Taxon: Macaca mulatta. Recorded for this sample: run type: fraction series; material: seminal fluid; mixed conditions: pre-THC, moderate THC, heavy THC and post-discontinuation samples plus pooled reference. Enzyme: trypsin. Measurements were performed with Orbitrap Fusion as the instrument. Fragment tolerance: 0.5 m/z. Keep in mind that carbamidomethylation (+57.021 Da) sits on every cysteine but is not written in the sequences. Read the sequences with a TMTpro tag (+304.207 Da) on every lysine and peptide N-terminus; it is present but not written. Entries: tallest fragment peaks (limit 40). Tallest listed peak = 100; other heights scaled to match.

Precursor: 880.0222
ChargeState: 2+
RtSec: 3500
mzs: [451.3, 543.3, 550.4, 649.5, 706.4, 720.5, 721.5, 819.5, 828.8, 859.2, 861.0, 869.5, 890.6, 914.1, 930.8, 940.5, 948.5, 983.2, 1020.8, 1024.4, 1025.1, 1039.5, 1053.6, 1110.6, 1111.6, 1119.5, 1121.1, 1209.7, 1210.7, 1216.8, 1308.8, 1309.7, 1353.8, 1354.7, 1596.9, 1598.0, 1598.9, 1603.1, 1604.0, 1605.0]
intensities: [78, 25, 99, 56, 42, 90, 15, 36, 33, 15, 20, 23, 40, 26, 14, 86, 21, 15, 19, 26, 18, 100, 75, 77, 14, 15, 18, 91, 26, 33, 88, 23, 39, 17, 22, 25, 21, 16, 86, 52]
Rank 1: THYYAVAVVK
Confidence in the match: 99%
Modifications: only the fixed ones
Theoretical neutral mass: 1758.0325 Da
Share of listed intensity explained: 72%
Order taken from the database: none
Labelled peaks:
451.3: y1
550.4: y2
649.5: y3
720.5: y4
819.5: y5
890.6: y6
1053.6: y7
1216.8: y8
1353.8: y9
543.3: b2
706.4: b3
869.5: b4
940.5: b5
1039.5: b6
1110.6: b7
1209.7: b8
1308.8: b9
721.5: y4 iso1
1111.6: b7 iso1
1210.7: b8 iso1
1309.7: b9 iso1
1354.7: y9 iso1